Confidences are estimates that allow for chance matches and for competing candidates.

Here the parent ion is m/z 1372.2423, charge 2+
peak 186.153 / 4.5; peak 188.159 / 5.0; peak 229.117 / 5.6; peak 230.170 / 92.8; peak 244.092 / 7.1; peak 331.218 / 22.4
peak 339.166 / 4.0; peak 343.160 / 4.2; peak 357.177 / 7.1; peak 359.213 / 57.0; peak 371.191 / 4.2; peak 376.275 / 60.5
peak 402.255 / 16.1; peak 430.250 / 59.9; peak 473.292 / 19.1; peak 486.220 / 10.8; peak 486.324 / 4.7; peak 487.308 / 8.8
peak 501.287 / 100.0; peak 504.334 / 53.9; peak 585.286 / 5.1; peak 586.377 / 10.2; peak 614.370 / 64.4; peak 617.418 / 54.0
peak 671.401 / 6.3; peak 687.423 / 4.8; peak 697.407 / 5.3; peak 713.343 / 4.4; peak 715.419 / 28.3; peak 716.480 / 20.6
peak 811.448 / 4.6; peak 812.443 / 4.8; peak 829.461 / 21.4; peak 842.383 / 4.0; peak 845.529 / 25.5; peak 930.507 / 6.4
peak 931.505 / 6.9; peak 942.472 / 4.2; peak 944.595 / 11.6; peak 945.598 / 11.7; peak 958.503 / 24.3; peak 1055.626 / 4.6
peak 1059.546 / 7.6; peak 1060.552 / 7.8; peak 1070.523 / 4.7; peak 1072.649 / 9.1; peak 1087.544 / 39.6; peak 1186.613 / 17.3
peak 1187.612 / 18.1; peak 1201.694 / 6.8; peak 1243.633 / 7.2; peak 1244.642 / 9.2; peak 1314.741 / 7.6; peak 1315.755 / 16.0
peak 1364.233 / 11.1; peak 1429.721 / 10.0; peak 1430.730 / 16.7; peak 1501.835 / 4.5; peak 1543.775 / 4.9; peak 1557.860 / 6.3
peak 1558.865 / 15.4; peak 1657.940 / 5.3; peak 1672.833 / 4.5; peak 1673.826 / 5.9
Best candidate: [+229.1629]-EAALTNEEVGADLEQVEVLQK[+229.1629] - 99%
Formula: C113[13C]8H201N27[15N]2O42 | Matched intensity: 87% | Bonds covered: 18 of 20 | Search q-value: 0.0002 | Source protein: Spectrin alpha chain, non-erythrocytic 1 (Sptan1, P16546) | Position in protein: 1111-1131 | Taxon: Mus musculus | Precursor neutral mass: 2742.470 Da
Assignments: internal EV 229.117 | tag ion 230.170 | internal NE 244.092 | a1 331.218 | internal EQV-H2O 339.166 | internal VGAD 343.160 | internal EQV 357.177 | b1 359.213 | internal LEQ 371.191 | y1 376.275 | a2 402.255 | b2 430.250 | a3 473.292 | internal DLEQ 486.220 | y2-H2O 486.324 | y2-NH3 487.308 | b3 501.287 | y2 504.334 | a4 586.377 | b4 614.370 | y3 617.418 | a5 687.423 | b5-H2O 697.407 | b5 715.419 | y4 716.480 | b6-H2O 811.448 | b6 829.461 | y5 845.529 | a7 930.507 | a7 iso1 931.505 | y6 944.595 | y6 iso1 945.598 | b7 958.503 | y7-NH3 1055.626 | a8 1059.546 | a8 iso1 1060.552 | b8-NH3 1070.523 | y7 1072.649 | b8 1087.544 | b9 1186.613 | b9 iso1 1187.612 | y8 1201.694 | b10 1243.633 | b10 iso1 1244.642 | y12 1557.860

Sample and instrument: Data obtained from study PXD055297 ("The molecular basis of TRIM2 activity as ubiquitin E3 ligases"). Species listed for the study: Homo sapiens and Mus musculus. Recorded for this sample: method: TMT isobaric labelling, high pH reversed-phase fractionation, nanoLC-MS/MS DDA; fraction: fraction 7. Enzymatic digestion was performed using trypsin. Note that fragmentation was by HCD.